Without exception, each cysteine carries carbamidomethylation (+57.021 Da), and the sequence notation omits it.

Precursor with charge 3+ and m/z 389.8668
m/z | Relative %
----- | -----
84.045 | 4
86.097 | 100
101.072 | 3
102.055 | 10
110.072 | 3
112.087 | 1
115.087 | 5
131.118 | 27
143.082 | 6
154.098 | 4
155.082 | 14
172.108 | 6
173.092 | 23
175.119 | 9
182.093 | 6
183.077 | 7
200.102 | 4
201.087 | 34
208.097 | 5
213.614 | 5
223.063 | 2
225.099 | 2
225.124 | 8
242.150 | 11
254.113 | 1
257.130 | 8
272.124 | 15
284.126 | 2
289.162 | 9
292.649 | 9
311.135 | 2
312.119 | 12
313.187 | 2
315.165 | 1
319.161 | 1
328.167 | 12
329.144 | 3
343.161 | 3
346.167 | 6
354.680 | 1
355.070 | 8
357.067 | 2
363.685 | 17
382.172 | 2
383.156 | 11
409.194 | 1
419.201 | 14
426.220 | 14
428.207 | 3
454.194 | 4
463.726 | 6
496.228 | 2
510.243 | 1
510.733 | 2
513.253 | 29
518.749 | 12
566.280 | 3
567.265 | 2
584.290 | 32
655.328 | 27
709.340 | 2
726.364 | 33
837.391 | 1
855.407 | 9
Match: IQAEAAASHNR, probability 0.99
Formula: C47H78N18O17 | Monoisotopic mass: 1166.5792 Da | Precursor mass error: -0.6 ppm | Intensity explained: 78% | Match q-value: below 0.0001 | Source protein: Membrane protein (Partial) putative signaling pathway G-protein coupled receptor protein (FRAAL0521, Q0RTA5) | Position in protein: 288-298 | Taxon: Frankia alni | Precursor neutral mass: 1166.579 Da
What each peak is: 175.119 = y1, 289.162 = y2, 426.220 = y3, 213.614 = y3^2, 513.253 = y4, 257.130 = y4^2, 584.290 = y5, 292.649 = y5^2, 328.167 = y6^2, 726.364 = y7, 363.685 = y7^2, 855.407 = y8, 428.207 = y8^2, 463.726 = y9^2, 242.150 = b2, 313.187 = b3, 409.194 = y3-17, 496.228 = y4-17, 566.280 = y5-18, 567.265 = y5-17, 319.161 = y6-18^2, 709.340 = y7-17, 354.680 = y7-18^2, 837.391 = y8-18, 419.201 = y8-18^2, 518.749 = y10-18^2, 225.124 = b2-17, 115.087 = internal-AA-28, 143.082 = internal-AA, 172.108 = internal-QA-28, 173.092 = internal-AE-28, 183.077 = internal-AE-18, 200.102 = internal-QA, 201.087 = internal-AE, 225.099 = internal-SH, 254.113 = internal-AEA-18, 272.124 = internal-AEA, 311.135 = internal-QAE-18, 329.144 = internal-QAE, 343.161 = internal-AEAA, 84.045 = immonium E-18, 86.097 = immonium L/I, 101.072 = immonium Q, 102.055 = immonium E, 110.072 = immonium H, 112.087 = immonium R-17

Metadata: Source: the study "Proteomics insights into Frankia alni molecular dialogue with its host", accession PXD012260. The biological material was derived from Frankia alni ACN14a. Recorded for this sample: strain: ACN14a. Digestion enzyme: trypsin. What were the spectra measured on? Q Exactive.